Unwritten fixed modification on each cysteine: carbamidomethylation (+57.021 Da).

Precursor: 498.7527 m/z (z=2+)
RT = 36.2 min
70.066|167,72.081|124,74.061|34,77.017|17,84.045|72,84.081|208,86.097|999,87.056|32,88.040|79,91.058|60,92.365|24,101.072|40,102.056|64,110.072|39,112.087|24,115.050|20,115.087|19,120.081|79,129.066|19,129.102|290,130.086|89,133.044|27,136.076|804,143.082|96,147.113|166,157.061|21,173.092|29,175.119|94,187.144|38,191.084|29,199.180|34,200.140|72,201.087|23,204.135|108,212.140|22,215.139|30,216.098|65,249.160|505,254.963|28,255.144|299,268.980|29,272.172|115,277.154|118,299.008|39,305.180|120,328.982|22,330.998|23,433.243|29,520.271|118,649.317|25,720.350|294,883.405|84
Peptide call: LYAESQTGK
Estimated confidence: confident
Chemical formula: C43H69N11O16
Monoisotopic mass: 995.4924 Da
Mass error: -1.5 ppm
Share of listed intensity explained: 71%
Bonds covered: 8 of 8
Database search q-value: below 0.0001
Protein's organism: Glycine max
Neutral mass: 995.491 Da
Stretches of unproven order: none
Fragment matches: L/I immonium at 86.097, Y immonium at 136.076, a2 at 249.160, y7 at 720.350, y1-H2O at 129.102, K-NH3 immonium at 84.081, y1 at 147.113, y3 at 305.180, y5 at 520.271, b2 at 277.154, y2 at 204.135, y1-NH3 at 130.086, y8 at 883.405, E-H2O immonium at 84.045, int SQ at 216.098, E immonium at 102.056, Q immonium at 101.072, T immonium at 74.061, int AE-CO at 173.092, y4 at 433.243, y6 at 649.317, int AE at 201.087

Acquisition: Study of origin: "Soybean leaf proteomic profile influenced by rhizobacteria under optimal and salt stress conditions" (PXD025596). Taxonomy: Glycine max. Conditions of this sample: material: leaf; setting: growth chamber, vermiculite; time: 28 days after planting. For digestion, trypsin was used. Run on Q Exactive HF.